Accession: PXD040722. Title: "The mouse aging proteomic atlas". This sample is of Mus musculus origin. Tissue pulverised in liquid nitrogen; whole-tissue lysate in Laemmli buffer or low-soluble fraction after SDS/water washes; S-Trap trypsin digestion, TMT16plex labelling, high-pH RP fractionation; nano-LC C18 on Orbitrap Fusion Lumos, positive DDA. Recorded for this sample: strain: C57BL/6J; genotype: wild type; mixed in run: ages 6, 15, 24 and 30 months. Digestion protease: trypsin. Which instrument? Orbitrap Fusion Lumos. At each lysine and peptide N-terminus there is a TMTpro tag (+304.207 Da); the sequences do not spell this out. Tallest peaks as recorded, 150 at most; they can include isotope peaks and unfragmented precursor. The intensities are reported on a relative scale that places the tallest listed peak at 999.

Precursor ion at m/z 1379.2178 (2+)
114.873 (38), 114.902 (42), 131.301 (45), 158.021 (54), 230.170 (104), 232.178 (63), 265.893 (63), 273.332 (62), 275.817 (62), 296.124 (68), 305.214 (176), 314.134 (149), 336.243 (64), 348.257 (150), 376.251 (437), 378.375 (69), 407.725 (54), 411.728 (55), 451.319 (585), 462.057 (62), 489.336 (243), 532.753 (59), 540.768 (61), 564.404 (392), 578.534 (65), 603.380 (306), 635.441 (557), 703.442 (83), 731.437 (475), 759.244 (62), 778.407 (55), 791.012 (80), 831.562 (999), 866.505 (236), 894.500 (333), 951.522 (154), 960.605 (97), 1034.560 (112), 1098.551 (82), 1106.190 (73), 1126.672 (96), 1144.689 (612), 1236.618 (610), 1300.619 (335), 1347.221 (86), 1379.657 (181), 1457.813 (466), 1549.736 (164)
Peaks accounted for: 296.124 is internal PSE-H2O; 305.214 is cleaved tag; 314.134 is internal PSE; 348.257 is a1; 376.251 is b1; 451.319 is y1; 489.336 is b2; 564.404 is y2; 603.380 is b3; 635.441 is y3; 703.442 is a4; 731.437 is b4; 778.407 is y12-NH3^2; 831.562 is y5; 866.505 is a5; 894.500 is b5; 951.522 is b6; 960.605 is y6; 1034.560 is b7-CH4SO; 1098.551 is b7; 1126.672 is y8-H2O; 1144.689 is y8; 1236.618 is b9-CH4SO; 1300.619 is b9; 1347.221 is precursor-CH4SO^2; 1457.813 is y11; 1549.736 is b12-CH4SO
Best candidate: ALNQYGM[+15.9949]SDPSEPSEPVALK
Probability correct: 99%
Close rivals: none close
Mods: oxidation on M7
Monoisotopic mass: 2756.4188 Da
Matched intensity: 85%
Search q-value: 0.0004
Source protein: Myomesin-3 (Myom3, A2ABU4)
Location: 578-597
Organism: Mus musculus
Measured neutral mass: 2756.421 Da